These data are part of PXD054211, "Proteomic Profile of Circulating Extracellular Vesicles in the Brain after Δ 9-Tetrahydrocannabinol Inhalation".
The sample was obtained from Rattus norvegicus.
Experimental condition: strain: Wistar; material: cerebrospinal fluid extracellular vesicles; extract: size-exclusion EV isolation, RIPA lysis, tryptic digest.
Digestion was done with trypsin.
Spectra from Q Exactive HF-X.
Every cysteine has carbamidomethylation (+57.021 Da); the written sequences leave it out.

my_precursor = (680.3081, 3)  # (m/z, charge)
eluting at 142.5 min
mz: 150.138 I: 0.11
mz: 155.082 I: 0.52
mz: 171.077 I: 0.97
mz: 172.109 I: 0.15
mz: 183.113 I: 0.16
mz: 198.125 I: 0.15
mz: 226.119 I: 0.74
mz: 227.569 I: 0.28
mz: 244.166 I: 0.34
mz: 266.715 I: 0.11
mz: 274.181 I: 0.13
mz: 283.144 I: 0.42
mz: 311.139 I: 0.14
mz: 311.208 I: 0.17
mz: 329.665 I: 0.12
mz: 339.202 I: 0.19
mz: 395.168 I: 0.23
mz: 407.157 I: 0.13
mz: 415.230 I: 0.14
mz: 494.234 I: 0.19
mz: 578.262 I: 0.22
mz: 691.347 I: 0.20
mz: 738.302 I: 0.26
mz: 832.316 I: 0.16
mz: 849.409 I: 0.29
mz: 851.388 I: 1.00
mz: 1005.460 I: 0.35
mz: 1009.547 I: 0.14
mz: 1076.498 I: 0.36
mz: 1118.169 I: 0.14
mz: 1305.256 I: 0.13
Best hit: YFDSFGDLSSASAIM[Dioxidation]GNPK (tentative)
Precursor neutral mass: 2037.902 Da
Peak assignments: y2 (244.166); y4 (415.230); y5 (578.262); y6 (691.347); y8 (849.409); b2 (311.139); b7 (832.316); y11-H2O (1076.498); a2 (283.144); int(DSFG) (407.157)